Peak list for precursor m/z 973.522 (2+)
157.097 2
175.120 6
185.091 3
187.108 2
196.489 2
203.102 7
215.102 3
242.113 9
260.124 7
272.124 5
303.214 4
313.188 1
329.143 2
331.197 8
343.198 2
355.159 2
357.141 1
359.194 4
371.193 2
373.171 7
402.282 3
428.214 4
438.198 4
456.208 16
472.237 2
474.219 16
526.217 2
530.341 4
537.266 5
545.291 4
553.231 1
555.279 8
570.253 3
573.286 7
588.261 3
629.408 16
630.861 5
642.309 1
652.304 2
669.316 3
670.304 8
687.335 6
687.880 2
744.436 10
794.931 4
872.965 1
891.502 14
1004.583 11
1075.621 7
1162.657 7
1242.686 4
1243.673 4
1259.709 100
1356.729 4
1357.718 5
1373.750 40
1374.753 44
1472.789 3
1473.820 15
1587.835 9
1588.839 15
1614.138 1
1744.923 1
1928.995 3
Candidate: TTGVDVNPSALFDVQVKR - 99%
Elemental formula: C85H140N24O28 | Theoretical neutral mass: 1945.0269 Da | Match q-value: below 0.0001 | From protein: Alpha-1,4 glucan phosphorylase (SMACR_09126, A0A8S8ZGG3) | Residues: 604-621 | Order not shown by the fragments: none
Matched peaks: 175.120 is y1 +R; 303.214 is y2 +K; 402.282 is y3 +V; 530.341 is y4 +Q; 629.408 is y5 +V; 744.436 is y6 +D; 891.502 is y7 +F; 1004.583 is y8 +L; 1075.621 is y9 +A; 1162.657 is y10 +S; 1259.709 is y11 +P; 1373.750 is y12 +N; 1587.835 is y14 +DV; 203.102 is b2 +TT; 260.124 is b3 +G; 359.194 is b4 +V; 474.219 is b5 +D; 573.286 is b6 +V; 687.335 is b7 +N; 1242.686 is y11-NH3; 1356.729 is y12-NH3; 185.091 is b2-H2O; 242.113 is b3-H2O; 456.208 is b5-H2O; 555.279 is b6-H2O; 669.316 is b7-H2O; 670.304 is b7-NH3; 331.197 is a4; 545.291 is a6; 157.097 is internal-GV; 187.108 is internal-VD-CO; 215.102 is internal-VD; 272.124 is internal-GVD; 329.143 is internal-DVN; 371.193 is internal-GVDV; 373.171 is internal-TGVD; 428.214 is internal-VDVN; 1374.753 is y12 iso1; 1588.839 is y14 iso1

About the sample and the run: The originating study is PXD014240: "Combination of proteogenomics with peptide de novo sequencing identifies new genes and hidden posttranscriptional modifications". Taxon: Sordaria macrospora. Sample conditions: strain: R19027 (wild type); genotype: wild type; genome: PRJNA391581; material: mycelium; time: 7 days; medium: BMM liquid medium; method: trypsin digestion, pH 8. Protein cleavage by trypsin.